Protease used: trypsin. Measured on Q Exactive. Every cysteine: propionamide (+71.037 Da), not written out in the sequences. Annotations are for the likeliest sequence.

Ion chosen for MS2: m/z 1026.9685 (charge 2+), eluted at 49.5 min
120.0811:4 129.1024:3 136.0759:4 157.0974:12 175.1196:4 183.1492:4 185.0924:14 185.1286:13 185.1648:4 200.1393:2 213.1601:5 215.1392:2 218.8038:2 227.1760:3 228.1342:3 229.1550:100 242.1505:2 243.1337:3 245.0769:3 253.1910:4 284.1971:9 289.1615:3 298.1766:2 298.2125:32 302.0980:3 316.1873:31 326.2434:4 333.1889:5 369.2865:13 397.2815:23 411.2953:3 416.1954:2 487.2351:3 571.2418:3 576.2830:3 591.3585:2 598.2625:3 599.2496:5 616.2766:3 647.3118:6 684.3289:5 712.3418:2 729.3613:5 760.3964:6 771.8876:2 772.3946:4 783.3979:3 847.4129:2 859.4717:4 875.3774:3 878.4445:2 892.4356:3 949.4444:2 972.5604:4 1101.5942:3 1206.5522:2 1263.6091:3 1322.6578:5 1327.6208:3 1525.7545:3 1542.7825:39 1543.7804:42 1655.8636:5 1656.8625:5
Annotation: [(229.1550, "y2 +PL"), (316.1873, "y3 +S"), (243.1337, "b2 +LE"), (616.2766, "b6"), (729.3613, "b7 +L"), (949.4444, "b9 +YG"), (1206.5522, "b11 +QE"), (298.1766, "y3-H2O"), (598.2625, "b6-H2O"), (599.2496, "b6-NH3"), (215.1392, "a2"), (302.0980, "internal DEG"), (416.1954, "internal GMNL"), (136.0759, "imm. Y")]
Proposed peptides:
#1 LEAGMNLYGQEMDEGVSPL 0.90
PTMs: none; Precursor error: +2.2 ppm; Matched intensity: 33%